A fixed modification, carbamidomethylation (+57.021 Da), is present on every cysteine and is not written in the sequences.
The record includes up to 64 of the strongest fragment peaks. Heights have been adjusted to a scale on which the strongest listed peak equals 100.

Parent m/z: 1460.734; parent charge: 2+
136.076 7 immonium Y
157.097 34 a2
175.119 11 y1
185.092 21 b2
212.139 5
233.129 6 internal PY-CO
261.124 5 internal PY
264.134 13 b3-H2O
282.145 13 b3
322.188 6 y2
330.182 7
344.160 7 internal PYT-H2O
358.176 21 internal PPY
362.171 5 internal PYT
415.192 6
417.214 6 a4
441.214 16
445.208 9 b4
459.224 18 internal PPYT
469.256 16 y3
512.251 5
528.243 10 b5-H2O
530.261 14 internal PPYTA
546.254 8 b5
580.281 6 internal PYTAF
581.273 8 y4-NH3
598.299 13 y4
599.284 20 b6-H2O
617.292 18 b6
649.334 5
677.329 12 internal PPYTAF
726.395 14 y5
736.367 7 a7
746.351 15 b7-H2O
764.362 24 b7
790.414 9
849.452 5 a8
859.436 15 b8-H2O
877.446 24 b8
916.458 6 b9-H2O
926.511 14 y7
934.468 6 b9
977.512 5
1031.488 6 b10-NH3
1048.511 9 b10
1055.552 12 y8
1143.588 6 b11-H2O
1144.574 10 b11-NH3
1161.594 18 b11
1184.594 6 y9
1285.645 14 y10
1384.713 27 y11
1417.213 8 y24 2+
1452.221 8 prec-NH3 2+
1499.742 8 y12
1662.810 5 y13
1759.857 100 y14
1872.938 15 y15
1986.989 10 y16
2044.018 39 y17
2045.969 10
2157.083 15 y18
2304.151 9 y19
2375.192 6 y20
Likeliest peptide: SPPYTAFLGNLPYDVTEESIKEFFR
P(correct): 99%
Other candidates: none
Matched intensity: 92% | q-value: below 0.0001 | Protein match: Eukaryotic translation initiation factor 4B (EIF4B, P23588) | Species: Homo sapiens | Precursor neutral mass: 2919.453 Da

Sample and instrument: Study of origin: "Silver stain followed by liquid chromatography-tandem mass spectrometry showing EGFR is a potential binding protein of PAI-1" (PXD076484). Sample species: Homo sapiens. Sample details: strain: Panc-1; material: pancreatic ductal adenocarcinoma cells; treatment: pull-down with bait Flag-PAI-1; extract: anti-Flag immunoprecipitate. The protein sample was treated with trypsin for digestion. Instrument: Q Exactive Plus, HCD.